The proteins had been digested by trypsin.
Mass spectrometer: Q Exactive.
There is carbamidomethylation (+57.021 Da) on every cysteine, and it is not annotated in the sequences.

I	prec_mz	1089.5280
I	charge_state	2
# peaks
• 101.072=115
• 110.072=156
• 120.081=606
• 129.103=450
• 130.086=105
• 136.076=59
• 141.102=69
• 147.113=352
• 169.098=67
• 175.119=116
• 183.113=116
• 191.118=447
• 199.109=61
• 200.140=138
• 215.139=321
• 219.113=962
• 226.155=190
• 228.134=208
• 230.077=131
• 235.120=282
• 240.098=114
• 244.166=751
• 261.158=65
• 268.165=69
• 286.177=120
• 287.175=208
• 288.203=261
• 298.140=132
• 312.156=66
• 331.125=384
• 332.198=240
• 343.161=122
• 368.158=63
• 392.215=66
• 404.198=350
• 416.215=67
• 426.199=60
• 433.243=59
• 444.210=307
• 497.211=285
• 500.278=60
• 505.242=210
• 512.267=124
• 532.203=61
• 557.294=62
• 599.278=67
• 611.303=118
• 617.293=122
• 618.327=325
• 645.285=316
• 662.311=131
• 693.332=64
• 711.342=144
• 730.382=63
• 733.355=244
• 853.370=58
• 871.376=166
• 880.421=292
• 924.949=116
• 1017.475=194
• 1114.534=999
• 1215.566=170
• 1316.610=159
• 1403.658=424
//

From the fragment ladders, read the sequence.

Given a precursor m/z of 1089.5280 and a charge of 2+, the neutral mass equals 2177.041 Da.

Take water plus a proton (19.018) as the start and read the y series from the C-terminus:
y1 147.113: +128.095 = K
y2 244.166: +97.053 = P
y3 404.198: +160.032 = C(+57.02)
y4 505.242: +101.044 = T
y5 618.327: +113.085 = L/I
y6 733.355: +115.028 = D
y7 880.421: +147.066 = F
y8 1017.475: +137.054 = H
y9 1114.534: +97.059 = P
y10 1215.566: +101.032 = T
y11 1316.610: +101.044 = T
y12 1403.658: +87.048 = S
Subtracting the last y ion from MH+: 774.39 = a stretch that the mass alone does not identify

The b series goes from the N-terminus, and its starting value is a proton (1.007):
b2 219.113: +218.106 = perhaps A + F (order unknown)
b3 332.198: +113.085 = L/I
b4 433.243: +101.045 = T
b6 662.311: +229.068 = perhaps D + N (order unknown)

Between the cleavages of b 662.311 and y 1403.658, by the precursor mass: 113.09 = L/I

What the steps support is <gap 218.106>LT<gap 229.068>LSTTPHFDLTCPK; they leave the rest open. Mass does not tell L from I, so L stands for either.

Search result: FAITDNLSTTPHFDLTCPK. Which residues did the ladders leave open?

218.106 = FA (calculated 218.106)
229.068 = DN (calculated 229.070)
Calculated mass 2177.046 Da; observed 2177.041 Da.

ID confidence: confident
Peak assignments:
imm(H)	110.072
imm(F)	120.081
y1-18	129.103
y1-17	130.086
y1	147.113
a2	191.118
TP internal	199.109
NL-28 internal	200.140
IT internal	215.139
b2	219.113
y2-18	226.155
NL internal	228.134
DN internal	230.077
PH internal	235.120
y2	244.166
AIT-18 internal	268.165
AIT internal	286.177
TDN internal	331.125
b3	332.198
DNL internal	343.161
y3	404.198
NLST internal	416.215
b4	433.243
ITDN internal	444.210
PHFD internal	497.211
y4	505.242
y10-18(2+)	599.278
y5	618.327
b6-17	645.285
b6	662.311
y12-18(2+)	693.332
PHFDLT internal	711.342
y6	733.355
y7	880.421
y8	1017.475
y9	1114.534
y10	1215.566
y11	1316.610
y12	1403.658